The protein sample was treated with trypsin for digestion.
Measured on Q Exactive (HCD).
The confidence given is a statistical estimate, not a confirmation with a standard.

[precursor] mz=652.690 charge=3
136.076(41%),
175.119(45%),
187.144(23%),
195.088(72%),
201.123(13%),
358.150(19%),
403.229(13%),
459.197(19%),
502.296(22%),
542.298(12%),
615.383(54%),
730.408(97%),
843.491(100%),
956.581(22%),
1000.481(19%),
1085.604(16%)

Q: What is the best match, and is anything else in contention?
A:
#1 GHYTIGK[GG]EIIDLVLDR (confidence 99%)

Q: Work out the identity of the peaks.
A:
843.491  y7+
730.408  y6+
195.088  b2+
615.383  y5+
175.119  y1+
136.076  imm. Y
502.296  y4+
956.581  y8+
459.197  b4+
358.150  b3+
1000.481  b8+
1085.604  y9+
403.229  y3+

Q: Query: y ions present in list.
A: y1, y3, y4, y5, y6, y7, y8 and y9.

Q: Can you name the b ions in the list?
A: b2, b3, b4 and b8.

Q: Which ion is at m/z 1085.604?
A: The ion y9+ gives the peak at m/z 1085.604; it corresponds to the last 9 residues (EIIDLVLDR), charge 1+.

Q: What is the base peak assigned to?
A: The ion y7+ gives the peak at m/z 843.491; it corresponds to the last 7 residues (IDLVLDR), charge 1+.